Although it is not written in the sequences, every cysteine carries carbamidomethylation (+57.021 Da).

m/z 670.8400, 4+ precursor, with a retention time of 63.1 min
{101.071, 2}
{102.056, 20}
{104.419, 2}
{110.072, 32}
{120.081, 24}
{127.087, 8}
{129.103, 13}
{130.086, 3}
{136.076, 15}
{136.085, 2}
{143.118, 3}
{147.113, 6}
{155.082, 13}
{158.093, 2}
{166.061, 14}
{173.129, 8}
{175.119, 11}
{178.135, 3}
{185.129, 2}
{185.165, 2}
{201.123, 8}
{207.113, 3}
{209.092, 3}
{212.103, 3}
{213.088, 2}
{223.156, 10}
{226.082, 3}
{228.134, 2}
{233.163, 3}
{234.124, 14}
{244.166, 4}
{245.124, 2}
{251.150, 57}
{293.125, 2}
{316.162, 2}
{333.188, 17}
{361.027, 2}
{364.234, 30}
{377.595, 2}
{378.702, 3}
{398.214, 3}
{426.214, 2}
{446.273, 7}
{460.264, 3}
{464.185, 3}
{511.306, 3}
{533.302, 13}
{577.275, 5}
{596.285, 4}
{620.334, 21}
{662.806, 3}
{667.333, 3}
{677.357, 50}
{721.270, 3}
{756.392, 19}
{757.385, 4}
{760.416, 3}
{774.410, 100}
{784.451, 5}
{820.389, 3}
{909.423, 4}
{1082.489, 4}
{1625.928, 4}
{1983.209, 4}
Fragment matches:
102.056 imm(E)
110.072 imm(H)
120.081 imm(F)
127.087 int GP-CO
155.082 int GP
158.093 y_1-NH3
173.129 int SL-CO
175.119 y_1
185.129 int IA
201.123 int SL
213.088 int PD
223.156 a_2
228.134 int GGI
245.124 y_2-NH3
251.150 b_2
316.162 y_3-NH3
333.188 y_3
364.234 b_3
446.273 y_4
511.306 b_4
533.302 y_5
620.334 y_6
677.357 y_7
756.392 b_7
757.385 y_8-NH3
774.410 y_8
820.389 y_16-H2O++
Putative IDs:
  IHLFMGGIGPDGHIAFNEPGSSLASR, probability 90%
Molecular formula: C119H182N34O35S
Explained intensity: 75%
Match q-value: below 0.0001
Protein match: Glucosamine-6-phosphate deaminase (nagB, A0A0B7GPS1)
Protein positions: 131-156
Order not fixed by the main ion series: I1-H2, M5-G7, I8-E18, A24-S25

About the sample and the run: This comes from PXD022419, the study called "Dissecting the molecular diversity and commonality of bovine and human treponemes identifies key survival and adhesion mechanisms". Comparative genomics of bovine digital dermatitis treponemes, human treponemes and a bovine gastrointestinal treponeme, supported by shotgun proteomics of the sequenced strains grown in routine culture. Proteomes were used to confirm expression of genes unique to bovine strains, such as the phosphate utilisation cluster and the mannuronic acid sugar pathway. Conditions of this sample: material: cell pellet. The proteins underwent trypsin digestion. Tandem mass spectra were obtained on Q Exactive.